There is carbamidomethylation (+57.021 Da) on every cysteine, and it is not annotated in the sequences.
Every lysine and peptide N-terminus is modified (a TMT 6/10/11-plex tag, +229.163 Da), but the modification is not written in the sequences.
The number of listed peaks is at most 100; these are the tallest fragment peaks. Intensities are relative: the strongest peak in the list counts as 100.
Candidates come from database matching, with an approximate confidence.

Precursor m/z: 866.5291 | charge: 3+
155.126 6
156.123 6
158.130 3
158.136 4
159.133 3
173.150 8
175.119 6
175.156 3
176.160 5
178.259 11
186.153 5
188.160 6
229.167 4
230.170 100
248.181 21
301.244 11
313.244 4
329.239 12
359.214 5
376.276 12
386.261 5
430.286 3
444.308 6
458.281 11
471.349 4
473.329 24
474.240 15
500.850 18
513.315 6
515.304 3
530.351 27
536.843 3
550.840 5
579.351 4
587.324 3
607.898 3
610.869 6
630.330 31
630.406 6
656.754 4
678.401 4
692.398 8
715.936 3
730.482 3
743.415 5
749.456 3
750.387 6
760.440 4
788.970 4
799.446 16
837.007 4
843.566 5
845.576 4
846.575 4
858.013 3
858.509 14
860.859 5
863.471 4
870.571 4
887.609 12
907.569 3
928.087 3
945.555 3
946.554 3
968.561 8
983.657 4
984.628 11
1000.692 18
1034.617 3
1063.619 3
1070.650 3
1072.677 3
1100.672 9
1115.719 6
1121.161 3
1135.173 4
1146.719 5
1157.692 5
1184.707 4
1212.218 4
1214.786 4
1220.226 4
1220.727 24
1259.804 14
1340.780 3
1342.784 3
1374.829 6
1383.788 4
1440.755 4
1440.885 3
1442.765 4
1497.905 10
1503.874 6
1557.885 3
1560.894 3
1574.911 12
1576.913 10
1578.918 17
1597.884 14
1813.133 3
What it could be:
1. VEGDLKGPEVDIKGPK, probability 0.99
Intensity explained: 54% | Precursor neutral mass: 2596.565 Da | Residues the ladder does not order: P8-E9
Interpreted peaks: y1 = 376.28; y2 = 473.33; y3 = 530.35; y4 = 887.61; y4(2+) = 444.31; y5 = 1000.69; y5(2+) = 500.85; y6 = 1115.72; y7 = 1214.79; y7(2+) = 607.90; y9 = 1440.89; y10 = 1497.91; y10(2+) = 749.46; y11(2+) = 928.09; y12(2+) = 984.63; y14(2+) = 1070.65; y15(2+) = 1135.17; b1 = 329.24; b2 = 458.28; b3 = 515.30; b4 = 630.33; b5 = 743.42; b6 = 1100.67; b6(2+) = 550.84; b7 = 1157.69; b7(2+) = 579.35; b9 = 1383.79; b9(2+) = 692.40; b11 = 1597.88; b11(2+) = 799.45; b13(2+) = 1034.62; y5-NH3 = 983.66; a1 = 301.24; a2 = 430.29; a6 = 1072.68; p-NH3(3+) = 860.86; LK internal = 471.35; intact tag = 230.17
Another precursor seems to contribute: EDLYLKPIQR, charge 2, m/z 867.02; its peaks: y1 = 175.12; b2 = 474.24; y4 = 513.32; b3 = 587.32; b4 = 750.39; b5 = 863.47; y5 = 870.57; y7 = 1146.72; b6 = 1220.73; y8 = 1259.80; y9 = 1374.83

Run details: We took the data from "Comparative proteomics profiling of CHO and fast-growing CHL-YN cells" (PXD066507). Source organism: Cricetulus griseus. Sample conditions: tmt channels: CHO-K1-IgG cells, CHL-YN-IgG cells, lung tissue (triplicates); fraction: 12. The digesting enzyme was trypsin. The fragmentation method was HCD, and the measurements were made on Orbitrap Fusion Lumos.